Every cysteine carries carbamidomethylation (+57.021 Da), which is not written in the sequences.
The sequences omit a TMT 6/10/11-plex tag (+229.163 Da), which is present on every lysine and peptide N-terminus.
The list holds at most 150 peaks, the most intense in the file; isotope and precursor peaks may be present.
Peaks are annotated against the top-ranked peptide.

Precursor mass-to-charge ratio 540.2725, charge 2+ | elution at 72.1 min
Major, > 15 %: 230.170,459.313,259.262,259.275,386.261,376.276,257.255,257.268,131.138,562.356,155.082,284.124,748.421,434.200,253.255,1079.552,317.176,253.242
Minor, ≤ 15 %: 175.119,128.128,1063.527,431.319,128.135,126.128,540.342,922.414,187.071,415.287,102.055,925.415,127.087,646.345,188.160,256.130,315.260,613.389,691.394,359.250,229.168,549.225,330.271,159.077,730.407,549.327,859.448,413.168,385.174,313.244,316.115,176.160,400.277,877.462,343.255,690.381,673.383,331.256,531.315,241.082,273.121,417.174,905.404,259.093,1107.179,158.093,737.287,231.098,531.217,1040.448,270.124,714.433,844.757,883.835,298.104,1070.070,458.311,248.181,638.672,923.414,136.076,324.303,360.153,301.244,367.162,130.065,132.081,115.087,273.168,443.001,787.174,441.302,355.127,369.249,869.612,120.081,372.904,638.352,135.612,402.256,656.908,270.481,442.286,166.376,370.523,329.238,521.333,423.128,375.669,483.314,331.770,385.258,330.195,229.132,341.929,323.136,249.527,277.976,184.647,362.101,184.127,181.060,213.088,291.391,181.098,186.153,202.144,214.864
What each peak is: 126.128 (tag reporter); 128.128 (tag reporter); 128.135 (tag reporter); 131.138 (tag reporter); 158.093 (y(1)-NH3); 175.119 (y(1)); 230.170 (whole tag); 273.121 (y(2)-NH3); 315.260 (a(1)); 343.255 (b(1)); 360.153 (y(3)-NH3); 400.277 (b(2)); 417.174 (y(4)-NH3); 434.200 (y(4)); 531.217 (y(5)-H2O); 531.315 (b(3)); 549.225 (y(5)); 646.345 (b(4)); 737.287 (y(7))
Best match: IGMDGSDR (confidence 90%)
Modified residues: only the fixed ones; Chemical formula: C40[13C]4H75N12[15N]O16S; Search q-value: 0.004; Species: Mytilus galloprovincialis; Stretches of unproven order: G5-D7

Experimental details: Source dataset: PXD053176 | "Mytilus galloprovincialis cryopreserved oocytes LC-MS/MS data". The sample under study is from Mytilus galloprovincialis. The sample: material: oocytes; multiplexed conditions: seawater control, DMSO 1.5 M, ethylene glycol 1.5 M, each cryoprotectant with flash freezing or monitored slow freezing; fraction: 2. The digestion used trypsin. Spectra were acquired on LTQ Orbitrap Elite.